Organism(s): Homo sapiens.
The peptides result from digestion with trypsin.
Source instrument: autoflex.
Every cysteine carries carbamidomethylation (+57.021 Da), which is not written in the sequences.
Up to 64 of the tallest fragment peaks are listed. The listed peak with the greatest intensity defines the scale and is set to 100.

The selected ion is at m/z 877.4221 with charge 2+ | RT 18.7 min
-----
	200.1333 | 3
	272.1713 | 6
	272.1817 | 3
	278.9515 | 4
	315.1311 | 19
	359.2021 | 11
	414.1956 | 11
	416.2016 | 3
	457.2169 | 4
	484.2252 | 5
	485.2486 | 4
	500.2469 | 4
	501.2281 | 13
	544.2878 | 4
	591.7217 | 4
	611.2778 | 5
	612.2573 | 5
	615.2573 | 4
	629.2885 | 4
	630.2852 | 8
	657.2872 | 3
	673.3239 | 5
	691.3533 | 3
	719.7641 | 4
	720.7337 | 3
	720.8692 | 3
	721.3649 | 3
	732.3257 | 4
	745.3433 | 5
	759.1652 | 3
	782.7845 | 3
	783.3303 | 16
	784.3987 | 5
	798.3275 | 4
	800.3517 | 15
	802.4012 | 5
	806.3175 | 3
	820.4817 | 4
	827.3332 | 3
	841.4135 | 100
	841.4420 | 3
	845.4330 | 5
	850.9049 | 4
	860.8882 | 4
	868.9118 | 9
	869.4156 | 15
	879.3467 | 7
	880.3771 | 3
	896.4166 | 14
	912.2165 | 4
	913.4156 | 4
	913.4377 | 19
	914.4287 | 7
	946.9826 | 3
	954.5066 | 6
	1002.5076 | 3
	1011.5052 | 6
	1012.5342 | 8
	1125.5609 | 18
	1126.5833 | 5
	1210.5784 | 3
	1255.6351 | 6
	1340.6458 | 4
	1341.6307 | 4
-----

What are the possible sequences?
GEQVSQNGLPAEQGSPR
Assignment confidence: 99%

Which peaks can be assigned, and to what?
y2 = 272.1713, b3 = 315.1311, y3 = 359.2021, b4 = 414.1956, b5 = 501.2281, y5 = 544.2878, b6-H2O = 611.2778, b6-NH3 = 612.2573, b6 = 629.2885, y6 = 673.3239, b8-NH3 = 783.3303, y15++ = 784.3987, b8 = 800.3517, y8 = 841.4135, prec-NH3++ = 868.9118, prec-NH3++ M+1 = 869.4156, b9-NH3 = 896.4166, b9 = 913.4377, y9 = 954.5066, y10 = 1011.5052, y11 = 1125.5609, b12 = 1210.5784, y13 = 1340.6458

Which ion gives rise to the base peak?
That peak, m/z 841.4135, is y8: the last 8 residues (PAEQGSPR), charge 1+.

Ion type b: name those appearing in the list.
b3, b4, b5, b6, b8, b9 and b12.

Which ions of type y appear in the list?
y2, y3, y5, y6, y8, y9, y10, y11, y13 and y15.